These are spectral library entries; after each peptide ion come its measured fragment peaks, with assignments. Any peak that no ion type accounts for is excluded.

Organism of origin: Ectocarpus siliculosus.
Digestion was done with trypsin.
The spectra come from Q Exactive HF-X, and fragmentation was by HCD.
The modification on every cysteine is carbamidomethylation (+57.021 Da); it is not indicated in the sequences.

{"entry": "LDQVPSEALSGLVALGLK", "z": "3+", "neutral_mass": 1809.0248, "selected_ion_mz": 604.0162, "mz_values": [129.102,130.086,147.113,157.098,185.092,185.128,201.123,229.119,244.093,258.145,260.197,296.125,314.135,317.217,329.180,357.176,385.171,428.248,430.302,456.247,498.254,501.339,585.285,600.408,668.892,677.897,713.490,769.370,770.514,822.391,823.380,839.529,840.409,857.546,970.624,1041.670], "intensity_values": [14,8,16,5,11,6,17,12,14,12,5,11,12,29,5,49,32,17,23,25,11,40,11,45,5,8,13,16,54,11,6,6,40,100,14,7], "label": ["y1-H2O","y1-NH3","y1","int PS-CO","int PS","int AL","a2","b2","int DQ","int LSG","y2","int PSE-H2O","int PSE","y3","a3","b3","int PSEA","a4","y4","b4","int PSEAL","y5","int PSEALS","y6","y14-H2O^2","y14^2","y7","b7","y8","b8-H2O","b8-NH3","y9-H2O","b8","y9","y10","y11"]}
Probability correct: 0.99

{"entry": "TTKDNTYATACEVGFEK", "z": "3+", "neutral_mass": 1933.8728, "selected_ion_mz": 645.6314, "mz_values": [133.043,136.076,145.098,147.113,155.082,157.097,173.092,175.106,203.103,232.076,258.145,276.156,290.081,389.147,403.689,423.226,425.697,434.698,459.219,480.246,489.732,490.228,560.266,579.314,643.305,661.316,690.349,708.357,806.368,807.357,824.380,857.896,868.387,895.417,939.424,978.460,1040.473,1093.498,1111.510], "intensity_values": [12,100,14,14,7,5,12,11,10,6,13,14,13,5,6,11,6,13,6,57,12,5,9,37,21,39,8,30,7,6,14,5,78,13,43,6,40,9,23], "label": ["imm(C(cam))","imm(Y)","int AT-CO","y1","int AT-H2O","b3-H2O^2","int AT","a2","b2","int AC","y2-H2O","y2","int CE","int CEV","b7-H2O^2","y3","y7-H2O^2","y7^2","int TKDN","y4","b9-H2O^2","b9-NH3^2","b5","y5","b6-H2O","b6","y6-H2O","y6","b7-H2O","b7-NH3","b7","y15-H2O^2","y7","b8","y8","b9-H2O","y9","y10-H2O","y10"]}
Probability correct: 0.99

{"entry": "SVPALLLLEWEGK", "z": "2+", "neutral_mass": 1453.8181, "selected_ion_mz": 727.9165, "mz_values": [102.055,129.102,147.113,159.091,159.113,169.097,187.108,204.134,282.180,333.180,395.266,508.349,519.257,634.862,648.301,761.386,874.458,987.544,1100.627,1171.649], "intensity_values": [21,72,17,36,73,100,25,31,83,13,34,30,23,33,35,41,61,61,36,19], "label": ["imm(E)","y1-H2O","y1","imm(W)","a2","b2-H2O","b2","y2","int PAL","y3","int PALL","int PALLL","y4","y11^2","y5","y6","y7","y8","y9","y10"]}
Probability correct: 0.99